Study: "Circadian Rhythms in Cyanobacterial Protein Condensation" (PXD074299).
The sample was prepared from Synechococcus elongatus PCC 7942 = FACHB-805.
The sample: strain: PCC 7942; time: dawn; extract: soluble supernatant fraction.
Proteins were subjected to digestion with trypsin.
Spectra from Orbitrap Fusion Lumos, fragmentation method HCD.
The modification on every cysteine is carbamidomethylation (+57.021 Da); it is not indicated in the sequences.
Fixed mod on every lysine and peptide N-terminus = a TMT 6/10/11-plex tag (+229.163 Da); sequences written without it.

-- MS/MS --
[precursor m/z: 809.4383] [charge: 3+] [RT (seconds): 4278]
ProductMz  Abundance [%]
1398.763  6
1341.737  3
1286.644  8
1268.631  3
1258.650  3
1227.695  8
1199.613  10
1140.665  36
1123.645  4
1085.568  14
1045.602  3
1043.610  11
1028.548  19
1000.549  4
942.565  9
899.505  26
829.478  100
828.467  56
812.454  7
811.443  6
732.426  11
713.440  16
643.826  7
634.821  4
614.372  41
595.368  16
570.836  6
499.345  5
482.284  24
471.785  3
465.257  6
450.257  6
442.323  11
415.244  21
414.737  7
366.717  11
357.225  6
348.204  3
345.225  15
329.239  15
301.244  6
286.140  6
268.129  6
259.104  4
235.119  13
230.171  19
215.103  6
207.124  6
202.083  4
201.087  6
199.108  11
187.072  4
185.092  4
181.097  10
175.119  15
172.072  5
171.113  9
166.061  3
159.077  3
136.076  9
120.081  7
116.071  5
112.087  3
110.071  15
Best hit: VLGDVDAEGNSPTLPHLHGLR
Chance of being right: 99%
Calculated mass: 2425.2917 Da; Error: +0.6 ppm; Intensity explained: 91%; Neutral mass: 2425.293 Da; Residues whose order the peaks leave open: G19-L20
Peak annotations:
* 829.48 = y7
* 828.47 = b6
* 614.37 = b4
* 1140.67 = y10
* 899.51 = b7
* 482.28 = y4
* 415.24 = y7++
* 1028.55 = b8
* 230.17 = cleaved tag
* 713.44 = b5
* 595.37 = y5
* 329.24 = b1
* 110.07 = imm. H
* 345.23 = y3
* 175.12 = y1
* 1085.57 = b9
* 235.12 = int PH
* 199.11 = int PT
* 1043.61 = y9
* 442.32 = b2
* 366.72 = y6++
* 732.43 = y6
* 1199.61 = b10
* 181.10 = int PT-H2O
* 171.11 = int LG
* 942.57 = y8
* 1286.64 = b11
* 1227.70 = y11
* 812.45 = y7-NH3
* 207.12 = int PH-CO
* 201.09 = int AE
* 570.84 = y10++
* 465.26 = y4-NH3
* 215.10 = int DV
* 286.14 = int LGD
* 1398.76 = y13
* 301.24 = a1
* 172.07 = int GN
* 499.35 = b3
* 202.08 = int NS
* 185.09 = int SP
* 187.07 = int DA
* 259.10 = int GNS
* 1000.55 = a8
* 1123.65 = y10-NH3
* 348.20 = int LPH
* 471.79 = y8++
* 1268.63 = b11-H2O
* 1258.65 = a11
* 159.08 = int DA-CO
* 112.09 = imm. R-NH3
* 1341.74 = y12